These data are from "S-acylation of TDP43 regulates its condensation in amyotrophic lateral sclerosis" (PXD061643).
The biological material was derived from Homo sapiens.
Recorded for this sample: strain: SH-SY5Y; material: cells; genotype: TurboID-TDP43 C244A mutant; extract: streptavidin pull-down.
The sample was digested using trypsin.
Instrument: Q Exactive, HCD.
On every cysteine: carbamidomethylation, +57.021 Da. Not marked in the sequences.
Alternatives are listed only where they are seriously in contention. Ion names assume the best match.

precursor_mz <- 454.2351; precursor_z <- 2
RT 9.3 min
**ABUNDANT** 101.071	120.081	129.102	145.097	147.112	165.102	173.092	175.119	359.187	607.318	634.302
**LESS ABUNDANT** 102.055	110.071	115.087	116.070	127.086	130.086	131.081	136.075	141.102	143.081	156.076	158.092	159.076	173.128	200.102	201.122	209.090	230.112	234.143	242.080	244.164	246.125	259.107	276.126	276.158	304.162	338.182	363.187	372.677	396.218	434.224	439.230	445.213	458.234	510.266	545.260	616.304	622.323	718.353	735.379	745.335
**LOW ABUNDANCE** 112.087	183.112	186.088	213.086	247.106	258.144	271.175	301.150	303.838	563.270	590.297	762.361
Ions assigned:
175.119,y(1) +R
338.182,y(2) +Y
439.230,y(3) +T
510.266,y(4) +A
607.318,y(5) +P
304.162,y(5)^2
735.379,y(6) +Q
173.092,b(2) +TA
301.150,b(3) +Q
158.092,y(1)-NH3
590.297,y(5)-NH3
718.353,y(6)-NH3
359.187,y(6)-H2O^2
145.097,a(2)
101.071,imm(Q)
112.087,imm(R-NH3)
136.075,imm(Y)
Best match: TAQPATYR
Certainty: 99%
Theoretical neutral mass: 906.4559 Da
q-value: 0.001
Protein match: RNA-binding protein 14 (RBM14, Q96PK6)
Taxon: Homo sapiens